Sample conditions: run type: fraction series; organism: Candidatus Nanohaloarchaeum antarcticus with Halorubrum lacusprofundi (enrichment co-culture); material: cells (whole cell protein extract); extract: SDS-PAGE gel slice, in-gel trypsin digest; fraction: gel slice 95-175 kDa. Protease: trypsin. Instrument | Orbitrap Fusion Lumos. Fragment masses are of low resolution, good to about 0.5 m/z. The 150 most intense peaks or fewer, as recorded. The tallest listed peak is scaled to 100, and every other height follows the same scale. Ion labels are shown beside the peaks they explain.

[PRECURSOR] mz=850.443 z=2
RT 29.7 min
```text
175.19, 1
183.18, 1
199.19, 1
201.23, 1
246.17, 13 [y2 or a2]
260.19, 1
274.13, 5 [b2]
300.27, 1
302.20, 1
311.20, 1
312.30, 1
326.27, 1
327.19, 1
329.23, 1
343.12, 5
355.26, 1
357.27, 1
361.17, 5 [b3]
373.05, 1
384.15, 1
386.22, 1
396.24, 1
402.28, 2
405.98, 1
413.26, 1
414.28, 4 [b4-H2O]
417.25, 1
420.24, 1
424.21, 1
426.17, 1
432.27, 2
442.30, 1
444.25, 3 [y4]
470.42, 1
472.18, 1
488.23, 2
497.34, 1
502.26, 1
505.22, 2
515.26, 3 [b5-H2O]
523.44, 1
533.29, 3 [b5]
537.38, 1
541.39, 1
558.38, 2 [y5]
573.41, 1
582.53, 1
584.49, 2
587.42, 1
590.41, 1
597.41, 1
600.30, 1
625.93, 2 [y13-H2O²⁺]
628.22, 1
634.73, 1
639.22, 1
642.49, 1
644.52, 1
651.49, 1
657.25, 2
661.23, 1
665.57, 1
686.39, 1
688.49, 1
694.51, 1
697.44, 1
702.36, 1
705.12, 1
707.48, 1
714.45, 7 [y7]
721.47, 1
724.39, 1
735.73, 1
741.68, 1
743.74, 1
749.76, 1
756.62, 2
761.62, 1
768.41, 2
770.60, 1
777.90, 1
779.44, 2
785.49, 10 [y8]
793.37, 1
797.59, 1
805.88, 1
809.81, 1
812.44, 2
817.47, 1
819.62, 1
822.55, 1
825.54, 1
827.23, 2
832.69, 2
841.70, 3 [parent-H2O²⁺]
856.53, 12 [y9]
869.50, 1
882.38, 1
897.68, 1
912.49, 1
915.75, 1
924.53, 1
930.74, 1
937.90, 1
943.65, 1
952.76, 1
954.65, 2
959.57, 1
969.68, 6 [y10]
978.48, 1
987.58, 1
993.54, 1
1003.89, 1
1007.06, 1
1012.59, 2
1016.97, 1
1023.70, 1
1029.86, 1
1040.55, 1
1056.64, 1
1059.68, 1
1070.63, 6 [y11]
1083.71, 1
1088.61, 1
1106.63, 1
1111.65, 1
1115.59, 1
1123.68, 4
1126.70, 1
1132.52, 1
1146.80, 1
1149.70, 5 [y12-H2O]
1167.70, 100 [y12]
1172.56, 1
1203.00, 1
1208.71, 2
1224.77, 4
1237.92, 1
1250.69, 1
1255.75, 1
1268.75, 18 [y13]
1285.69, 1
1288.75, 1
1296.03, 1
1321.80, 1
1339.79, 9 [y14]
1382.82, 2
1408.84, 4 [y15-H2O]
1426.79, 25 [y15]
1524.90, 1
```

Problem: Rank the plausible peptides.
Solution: C[+57.0215]ISATPTLAAGVNTPAR (0.99)

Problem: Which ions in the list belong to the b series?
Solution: b2, b3 and b5.

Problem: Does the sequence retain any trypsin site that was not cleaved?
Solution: No site was missed.

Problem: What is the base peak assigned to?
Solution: m/z: 1167.70 | Ion: y12 | Description: the last 12 residues (PTLAAGVNTPAR), charge 1+